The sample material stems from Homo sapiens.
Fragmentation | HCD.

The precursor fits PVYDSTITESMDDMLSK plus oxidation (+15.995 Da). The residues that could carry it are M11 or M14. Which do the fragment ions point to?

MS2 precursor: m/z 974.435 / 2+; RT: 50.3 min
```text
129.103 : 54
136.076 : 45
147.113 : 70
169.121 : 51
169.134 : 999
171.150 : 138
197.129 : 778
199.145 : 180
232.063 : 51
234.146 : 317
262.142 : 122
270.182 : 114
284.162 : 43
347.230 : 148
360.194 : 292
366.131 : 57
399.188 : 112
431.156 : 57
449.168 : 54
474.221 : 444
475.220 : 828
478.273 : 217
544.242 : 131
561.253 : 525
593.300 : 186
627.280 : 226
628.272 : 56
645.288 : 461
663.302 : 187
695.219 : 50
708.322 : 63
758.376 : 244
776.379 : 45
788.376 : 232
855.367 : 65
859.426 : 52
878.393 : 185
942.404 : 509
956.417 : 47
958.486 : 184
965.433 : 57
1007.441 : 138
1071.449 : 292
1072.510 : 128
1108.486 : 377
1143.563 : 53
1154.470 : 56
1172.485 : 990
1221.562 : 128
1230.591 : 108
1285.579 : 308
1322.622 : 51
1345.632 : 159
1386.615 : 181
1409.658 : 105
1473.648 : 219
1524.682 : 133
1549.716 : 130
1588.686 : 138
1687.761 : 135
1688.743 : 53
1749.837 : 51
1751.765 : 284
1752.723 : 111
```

M11 is the site: PVYDSTITESM[+15.9949]DDMLSK. Localization to M11 is in line with y4 at 478.273, y5 at 593.300 and y6 at 708.322; localization to M14 is not.

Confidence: firm, 99%
Fragment ions: 129.103 = y1-H2O, 136.076 = immonium Y, 147.113 = y1, 169.134 = a2, 197.129 = b2, 234.146 = y2, 347.230 = y3, 360.194 = b3, 366.131 = int. YDS, 475.220 = b4, 478.273 = y4, 544.242 = b5-H2O, 593.300 = y5, 645.288 = b6-H2O, 663.302 = b6, 708.322 = y6, 758.376 = b7-H2O, 776.379 = b7, 855.367 = y7, 859.426 = b8-H2O, 878.393 = y8-CH4SO, 942.404 = y8, 965.433 = precursor-H2O++, 1007.441 = y9-CH4SO, 1071.449 = y9, 1108.486 = y10-CH4SO, 1154.470 = y10-H2O, 1172.485 = y10, 1285.579 = y11, 1322.622 = y12-CH4SO, 1386.615 = y12, 1409.658 = y13-CH4SO, 1473.648 = y13, 1524.682 = y14-CH4SO, 1588.686 = y14, 1751.765 = y15